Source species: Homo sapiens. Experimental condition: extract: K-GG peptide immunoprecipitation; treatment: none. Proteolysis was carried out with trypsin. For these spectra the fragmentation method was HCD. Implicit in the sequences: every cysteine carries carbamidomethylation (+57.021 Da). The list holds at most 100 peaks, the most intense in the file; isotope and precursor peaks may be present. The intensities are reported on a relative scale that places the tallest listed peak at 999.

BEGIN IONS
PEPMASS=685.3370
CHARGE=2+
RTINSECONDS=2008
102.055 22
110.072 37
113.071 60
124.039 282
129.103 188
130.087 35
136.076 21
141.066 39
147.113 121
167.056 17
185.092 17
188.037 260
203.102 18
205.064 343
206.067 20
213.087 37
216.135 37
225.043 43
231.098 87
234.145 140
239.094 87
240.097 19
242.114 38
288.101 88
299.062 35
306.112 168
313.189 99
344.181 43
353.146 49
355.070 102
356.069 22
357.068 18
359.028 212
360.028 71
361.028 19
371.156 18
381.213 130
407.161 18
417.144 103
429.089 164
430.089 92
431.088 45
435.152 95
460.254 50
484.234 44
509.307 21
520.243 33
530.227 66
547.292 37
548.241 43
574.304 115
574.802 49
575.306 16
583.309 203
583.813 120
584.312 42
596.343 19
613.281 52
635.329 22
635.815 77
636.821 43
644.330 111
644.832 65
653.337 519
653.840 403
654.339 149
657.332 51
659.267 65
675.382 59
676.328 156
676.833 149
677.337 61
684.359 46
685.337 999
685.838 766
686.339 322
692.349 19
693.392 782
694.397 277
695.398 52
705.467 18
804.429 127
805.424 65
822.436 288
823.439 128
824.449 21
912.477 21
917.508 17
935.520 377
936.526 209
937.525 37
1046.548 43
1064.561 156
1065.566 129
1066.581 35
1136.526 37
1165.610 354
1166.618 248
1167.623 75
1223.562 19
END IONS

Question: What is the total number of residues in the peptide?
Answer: It contains 12 residues.

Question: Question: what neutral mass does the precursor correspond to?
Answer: 1368.659 Da, where the mass equals 2 times (m/z − 1.00728).

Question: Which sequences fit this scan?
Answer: GM[+15.9949]TELEPSKFSK (very high, 99%)

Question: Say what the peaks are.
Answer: 102.055 = imm E | 129.103 = y1-H2O | 130.087 = y1-NH3 | 141.066 = b2-CH4SO | 147.113 = y1 | 185.092 = int. PS | 203.102 = int. TE-CO | 205.064 = b2 | 206.067 = b2 13C | 213.087 = int. TE-H2O | 216.135 = y2-H2O | 231.098 = int. TE | 234.145 = y2 | 242.114 = b3-CH4SO | 288.101 = b3-H2O | 306.112 = b3 | 313.189 = int. PSK | 344.181 = int. TEL | 371.156 = b4-CH4SO | 381.213 = y3 | 407.161 = a4 | 417.144 = b4-H2O | 435.152 = b4 | 460.254 = int. PSKF | 509.307 = y4 | 520.243 = a5 | 530.227 = b5-H2O | 547.292 = int. PSKFS | 548.241 = b5 | 574.304 = y10-H2O 2+ | 574.802 = y10-H2O 2+ 13C | 575.306 = y10-H2O 2+ 13C2 | 583.309 = y10 2+ | 583.813 = y10 2+ 13C | 584.312 = y10 2+ 13C2 | 596.343 = y5 | 613.281 = b6-CH4SO | 653.337 = precursor-CH4SO 2+ | 653.840 = precursor-CH4SO 2+ 13C | 654.339 = precursor-CH4SO 2+ 13C2 | 659.267 = b6-H2O | 675.382 = y6-H2O | 676.328 = precursor-H2O 2+ | 676.833 = precursor-H2O 2+ 13C | 677.337 = precursor-H2O 2+ 13C2 | 685.337 = precursor 2+ | 685.838 = precursor 2+ 13C | 686.339 = precursor 2+ 13C2 | 693.392 = y6 | 694.397 = y6 13C | 695.398 = y6 13C2 | 804.429 = y7-H2O | 822.436 = y7 | 823.439 = y7 13C | 824.449 = y7 13C2 | 917.508 = y8-H2O | 935.520 = y8 | 936.526 = y8 13C | 937.525 = y8 13C2 | 1046.548 = y9-H2O | 1064.561 = y9 | 1065.566 = y9 13C | 1136.526 = b10 | 1165.610 = y10 | 1166.618 = y10 13C | 1167.623 = y10 13C2 | 1223.562 = b11

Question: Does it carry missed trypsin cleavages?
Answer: Missed cleavages: 1; C-terminal to K9.

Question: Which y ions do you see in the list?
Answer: y1, y2, y3, y4, y5, y6, y7, y8, y9 and y10.

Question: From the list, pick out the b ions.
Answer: b2, b3, b4, b5, b10 and b11.